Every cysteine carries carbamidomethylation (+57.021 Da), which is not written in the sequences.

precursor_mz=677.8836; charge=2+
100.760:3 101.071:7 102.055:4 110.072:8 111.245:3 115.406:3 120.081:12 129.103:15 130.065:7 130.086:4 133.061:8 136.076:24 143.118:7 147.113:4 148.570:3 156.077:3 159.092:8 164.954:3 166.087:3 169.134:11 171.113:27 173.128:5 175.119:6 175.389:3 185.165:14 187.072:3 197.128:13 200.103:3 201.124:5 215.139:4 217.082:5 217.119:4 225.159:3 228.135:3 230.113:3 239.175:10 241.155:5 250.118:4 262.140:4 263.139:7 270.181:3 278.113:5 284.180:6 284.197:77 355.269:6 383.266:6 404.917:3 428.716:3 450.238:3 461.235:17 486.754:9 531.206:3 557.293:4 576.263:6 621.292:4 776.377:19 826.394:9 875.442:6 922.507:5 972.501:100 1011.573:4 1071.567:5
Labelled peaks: 972.501 y9; 284.197 b3; 171.113 b2; 776.377 y7; 461.235 y4; 129.103 y1-H2O; 197.128 VP internal; 169.134 VP-CO internal; 486.754 y9²⁺; 101.071 imm(Q); 143.118 a2; 383.266 b4; 576.263 y5; 355.269 a4; 875.442 y8; 1071.567 y10; 173.128 VT-CO internal; 201.124 VT internal; 217.082 TD internal; 147.113 y1; 130.086 y1-NH3; 262.140 y2; 187.072 DA internal; 200.103 AQ internal
Top hit: GLLVPVVTDAQDK - firm, 99%
From protein: Dihydrolipoyllysine-residue acyltransferase component of branched-chain alpha-ketoacid dehydrogenase complex (bkdC, O06159); Position in protein: 266-278; Precursor neutral mass: 1353.753 Da

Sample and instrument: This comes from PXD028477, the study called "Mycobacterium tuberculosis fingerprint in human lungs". The study covers Homo sapiens and Mycobacterium tuberculosis H37Rv. Recorded for this sample: material: exhaled breath condensate; extract: total protein, trypsin digest. Digestion: trypsin. The spectra were recorded on Q Exactive HF-X.